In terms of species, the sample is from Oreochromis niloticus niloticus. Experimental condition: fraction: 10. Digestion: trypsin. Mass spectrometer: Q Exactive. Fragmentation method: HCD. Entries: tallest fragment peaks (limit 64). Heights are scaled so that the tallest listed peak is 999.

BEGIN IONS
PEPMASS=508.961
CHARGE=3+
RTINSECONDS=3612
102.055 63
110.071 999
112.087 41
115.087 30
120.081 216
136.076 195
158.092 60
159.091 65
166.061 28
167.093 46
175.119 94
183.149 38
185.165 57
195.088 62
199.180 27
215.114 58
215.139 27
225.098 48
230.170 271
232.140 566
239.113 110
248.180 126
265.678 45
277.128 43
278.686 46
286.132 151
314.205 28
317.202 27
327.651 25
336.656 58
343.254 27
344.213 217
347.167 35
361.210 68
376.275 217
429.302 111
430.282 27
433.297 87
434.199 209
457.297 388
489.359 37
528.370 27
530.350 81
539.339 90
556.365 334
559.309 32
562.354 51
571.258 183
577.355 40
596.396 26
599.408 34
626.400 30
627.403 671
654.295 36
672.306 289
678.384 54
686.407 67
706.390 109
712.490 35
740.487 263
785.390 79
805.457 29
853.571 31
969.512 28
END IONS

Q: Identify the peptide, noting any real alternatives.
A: [+229.1629]-NIVALITHSDGR
Assignment confidence: 99%

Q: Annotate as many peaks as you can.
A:
| m/z | ion |
|---|---|
| 175.119 | y1 |
| 232.140 | y2 |
| 347.167 | y3 |
| 434.199 | y4 |
| 571.258 | y5 |
| 286.132 | y5++ |
| 672.306 | y6 |
| 336.656 | y6++ |
| 785.390 | y7 |
| 969.512 | y9 |
| 344.213 | b1 |
| 457.297 | b2 |
| 556.365 | b3 |
| 627.403 | b4 |
| 740.487 | b5 |
| 853.571 | b6 |
| 158.092 | y1-NH3 |
| 215.114 | y2-NH3 |
| 277.128 | y5-H2O++ |
| 654.295 | y6-H2O |
| 327.651 | y6-H2O++ |
| 539.339 | b3-NH3 |
| 429.302 | a2 |
| 528.370 | a3 |
| 599.408 | a4 |
| 712.490 | a5 |
| 215.139 | internal IT |
| 225.098 | internal HS |
| 239.113 | internal TH |
| 110.071 | imm H |
| 112.087 | imm R-NH3 |
| 230.170 | intact tag |